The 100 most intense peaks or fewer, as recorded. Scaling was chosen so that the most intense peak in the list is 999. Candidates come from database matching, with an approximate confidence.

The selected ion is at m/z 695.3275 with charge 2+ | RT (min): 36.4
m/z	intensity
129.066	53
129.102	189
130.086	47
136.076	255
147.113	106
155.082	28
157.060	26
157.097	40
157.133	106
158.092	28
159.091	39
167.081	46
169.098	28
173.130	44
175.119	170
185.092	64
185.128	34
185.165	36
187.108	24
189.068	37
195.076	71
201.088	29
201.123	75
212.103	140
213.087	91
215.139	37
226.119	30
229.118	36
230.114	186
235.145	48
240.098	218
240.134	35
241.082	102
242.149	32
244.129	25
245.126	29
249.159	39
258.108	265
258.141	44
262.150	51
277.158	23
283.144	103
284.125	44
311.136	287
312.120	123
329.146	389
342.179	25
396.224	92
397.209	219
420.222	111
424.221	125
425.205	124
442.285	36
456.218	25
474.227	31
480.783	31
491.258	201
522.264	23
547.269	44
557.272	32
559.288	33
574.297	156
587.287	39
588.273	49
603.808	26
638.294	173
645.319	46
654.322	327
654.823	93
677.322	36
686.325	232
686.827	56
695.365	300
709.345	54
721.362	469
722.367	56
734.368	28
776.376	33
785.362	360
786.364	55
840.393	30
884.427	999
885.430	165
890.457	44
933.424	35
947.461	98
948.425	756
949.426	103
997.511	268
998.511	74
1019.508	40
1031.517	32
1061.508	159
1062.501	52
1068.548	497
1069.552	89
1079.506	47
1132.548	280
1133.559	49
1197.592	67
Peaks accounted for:
  129.07 internal AG
  136.08 Y immonium
  157.13 internal AI-CO
  158.09 y_1-NH3
  175.12 y_1
  185.13 internal AI
  201.09 internal EA
  230.11 a_2
  240.10 b_2-H2O
  241.08 b_2-NH3
  245.13 y_2-NH3
  258.11 b_2
  262.15 y_2
  311.14 b_3-H2O
  312.12 b_3-NH3
  329.15 b_3
  420.22 y_4
  424.22 b_4-H2O
  425.21 b_4-NH3
  474.23 y_5-NH3
  491.26 y_5
  574.30 y_6-CH4SO
  587.29 b_5-H2O
  588.27 b_5-NH3
  638.29 y_6
  686.33 p-H2O++
  686.83 p-H2O++ iso1
  721.36 y_7-CH4SO
  722.37 y_7-CH4SO iso1
  785.36 y_7
  786.36 y_7 iso1
  884.43 y_8-CH4SO
  885.43 y_8-CH4SO iso1
  948.43 y_8
  949.43 y_8 iso1
  997.51 y_9-CH4SO
  998.51 y_9-CH4SO iso1
  1061.51 y_9
  1068.55 y_10-CH4SO
  1069.55 y_10-CH4SO iso1
  1132.55 y_10
  1133.56 y_10 iso1
  1197.59 y_11-CH4SO
First choice: QEAIYFM[Oxidation]AGTSR (99%)
Calculated mass: 1388.6395 Da
Precursor mass error: +0.7 ppm
Matched intensity: 70%
Bonds covered: 9 of 11
Precursor neutral mass: 1388.640 Da

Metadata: Sample conditions: organism: Pseudodiploria clivosa; material: coral nubbin (tissue with skeleton). Protein cleavage by trypsin. Tandem mass spectra were obtained on Orbitrap Fusion Lumos.